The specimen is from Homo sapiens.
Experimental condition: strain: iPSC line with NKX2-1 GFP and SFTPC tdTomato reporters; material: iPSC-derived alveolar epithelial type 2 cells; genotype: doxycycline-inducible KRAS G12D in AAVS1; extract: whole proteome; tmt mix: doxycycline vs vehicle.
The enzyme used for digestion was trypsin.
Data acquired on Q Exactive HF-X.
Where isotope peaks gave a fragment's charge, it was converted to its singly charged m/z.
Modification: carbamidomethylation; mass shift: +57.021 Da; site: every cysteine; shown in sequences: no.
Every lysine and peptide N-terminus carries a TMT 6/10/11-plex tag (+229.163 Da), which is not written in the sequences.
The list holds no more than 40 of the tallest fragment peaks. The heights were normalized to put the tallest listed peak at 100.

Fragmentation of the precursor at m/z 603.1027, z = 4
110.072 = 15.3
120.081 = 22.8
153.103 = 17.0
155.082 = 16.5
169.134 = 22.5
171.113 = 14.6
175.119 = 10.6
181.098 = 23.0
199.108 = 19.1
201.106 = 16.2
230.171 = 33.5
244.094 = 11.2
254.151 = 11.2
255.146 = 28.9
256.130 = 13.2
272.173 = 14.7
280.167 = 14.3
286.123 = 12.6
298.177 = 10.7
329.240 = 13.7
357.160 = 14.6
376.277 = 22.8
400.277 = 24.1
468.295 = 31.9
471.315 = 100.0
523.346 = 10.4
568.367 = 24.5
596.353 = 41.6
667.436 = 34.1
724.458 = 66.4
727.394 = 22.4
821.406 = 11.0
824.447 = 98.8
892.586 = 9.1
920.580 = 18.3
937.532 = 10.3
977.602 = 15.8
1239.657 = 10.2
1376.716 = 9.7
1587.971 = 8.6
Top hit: VAAPVGPVGPTPTVLPMGAPVPR
Posterior probability: 0.99
Mods: only the fixed ones; Chemical formula: C108[13C]4H186N27[15N]O28S; Theoretical neutral mass: 2408.3817 Da; Explained intensity: 81%; Backbone bonds with an ion: 15 of 22; Residues the ladder does not order: P7-V8, P10-V14, G18-A19, P20-V21
What each peak is: y1 at 175.119, y2 at 272.173, y4 at 468.295, y6 at 596.353, y7 at 727.394, y8 at 824.447, y9 at 937.532, b1 at 329.240, b2 at 400.277, b3 at 471.315, b4 at 568.367, b5 at 667.436, b6 at 724.458, b8 at 920.580, b9 at 977.602, y2-NH3 at 255.146, a8 at 892.586, internal GP at 155.082, internal PT-CO at 171.113, internal PT-H2O at 181.098, internal PT at 199.108, internal PVG at 254.151, internal GPT at 256.130, internal PTV-H2O at 280.167, internal PMG at 286.123, internal PTV at 298.177, internal PMGA at 357.160, tag ion at 230.171